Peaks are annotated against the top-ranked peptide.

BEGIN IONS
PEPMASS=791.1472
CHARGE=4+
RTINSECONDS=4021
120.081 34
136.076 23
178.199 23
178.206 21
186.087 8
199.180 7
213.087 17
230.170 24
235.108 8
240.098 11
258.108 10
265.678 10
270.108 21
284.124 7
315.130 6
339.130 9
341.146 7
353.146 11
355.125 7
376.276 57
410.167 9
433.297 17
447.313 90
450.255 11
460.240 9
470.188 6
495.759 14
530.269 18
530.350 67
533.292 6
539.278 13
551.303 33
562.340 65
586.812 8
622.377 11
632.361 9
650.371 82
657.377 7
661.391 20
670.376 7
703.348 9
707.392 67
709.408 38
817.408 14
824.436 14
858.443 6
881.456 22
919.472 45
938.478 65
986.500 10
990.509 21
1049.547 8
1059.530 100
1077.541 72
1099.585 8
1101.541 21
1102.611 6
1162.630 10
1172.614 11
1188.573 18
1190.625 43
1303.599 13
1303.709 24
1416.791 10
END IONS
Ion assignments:
  376.28 y1 +K[+229.1629]
  447.31 y2 +A
  562.34 y3 +D
  709.41 y4 +F
  824.44 y5 +D
  881.46 y6 +G
  938.48 y7 +G
  1101.54 y8 +Y
  1188.57 y9 +S
  1303.60 y10 +D
  450.26 b2 +[+229.1629]-GY
  551.30 b3 +T
  650.37 b4 +V
  707.39 b5 +G
  919.47 b7 +PD
  990.51 b8 +A
  1077.54 b9 +S
  1190.63 b10 +I
  1303.71 b11 +I
  1416.79 b12 +L
  533.29 b3-H2O
  632.36 b4-H2O
  1059.53 b9-H2O
  1172.61 b10-H2O
  622.38 a4
  1049.55 a9
  1162.63 a10
  186.09 internal-GQ
  213.09 internal-PD
  240.10 internal-QE-H2O
  258.11 internal-QE
  270.11 internal-GPD
  284.12 internal-PDA
  315.13 internal-GQE
  341.15 internal-GPDA
  120.08 immonium F
  136.08 immonium Y
  230.17 intact tag
Likeliest peptide: [+229.1629]-GYTVGPDASIILGQEQDSYGGDFDAK[+229.1629] [99%]
Modified residues: a TMT 6/10/11-plex tag on the N-terminus and a TMT 6/10/11-plex tag on K26
Elemental formula: C134[13C]8H215N31[15N]2O48
Matched intensity: 77%
Cleavages seen: 20 of 25
Source protein: C-reactive protein (Crp, P14847)
Position in protein: 143-168
Neutral mass: 3160.560 Da

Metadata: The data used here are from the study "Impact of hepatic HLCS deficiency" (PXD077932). Derived from Mus musculus. Conditions of this sample: run type: fraction series; material: liver; genotype: Hlcs floxed; time: 24 h fasted; tmt mix: eGFP-injected control and iCre-injected Hlcs liver knockout; fraction: 14. Proteolysis was carried out with trypsin. Instrument: Orbitrap Fusion Lumos; fragmentation: HCD.